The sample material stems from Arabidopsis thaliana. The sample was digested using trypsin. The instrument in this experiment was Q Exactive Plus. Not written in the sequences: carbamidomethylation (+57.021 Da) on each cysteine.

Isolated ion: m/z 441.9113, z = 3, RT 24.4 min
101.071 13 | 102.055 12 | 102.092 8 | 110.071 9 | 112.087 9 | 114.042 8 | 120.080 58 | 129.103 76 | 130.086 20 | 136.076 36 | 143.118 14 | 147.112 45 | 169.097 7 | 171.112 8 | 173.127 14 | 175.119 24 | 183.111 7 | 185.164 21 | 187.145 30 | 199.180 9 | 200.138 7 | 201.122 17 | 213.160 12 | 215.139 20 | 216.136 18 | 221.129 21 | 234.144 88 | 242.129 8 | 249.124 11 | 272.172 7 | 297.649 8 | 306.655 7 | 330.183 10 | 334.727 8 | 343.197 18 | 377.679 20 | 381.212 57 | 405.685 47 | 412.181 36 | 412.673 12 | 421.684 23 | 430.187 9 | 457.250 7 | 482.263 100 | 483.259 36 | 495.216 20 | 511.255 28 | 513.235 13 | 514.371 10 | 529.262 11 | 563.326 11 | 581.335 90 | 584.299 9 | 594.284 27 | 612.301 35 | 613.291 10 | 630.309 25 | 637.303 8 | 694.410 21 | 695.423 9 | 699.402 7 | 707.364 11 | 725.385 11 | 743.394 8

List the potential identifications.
{"EGKDVTIVTFSK": "99%"}

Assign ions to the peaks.
102.06	a1
120.08	F immonium
129.10	y1-H2O
130.09	y1-NH3
147.11	y1
173.13	internal VT-CO
183.11	internal VT-H2O
185.16	internal IV-CO
187.15	internal TI-CO
201.12	internal VT
213.16	internal IV
215.14	internal TI
216.14	y2-H2O
221.13	internal TF-CO
234.14	y2
249.12	internal TF
306.66	b6-H2O++
343.20	internal KDV
381.21	y3
412.18	b4-H2O
430.19	b4
482.26	y4
511.26	b5-H2O
529.26	b5
563.33	y5-H2O
581.34	y5
612.30	b6-H2O
613.29	b6-NH3
630.31	b6
694.41	y6
725.39	b7-H2O
743.39	b7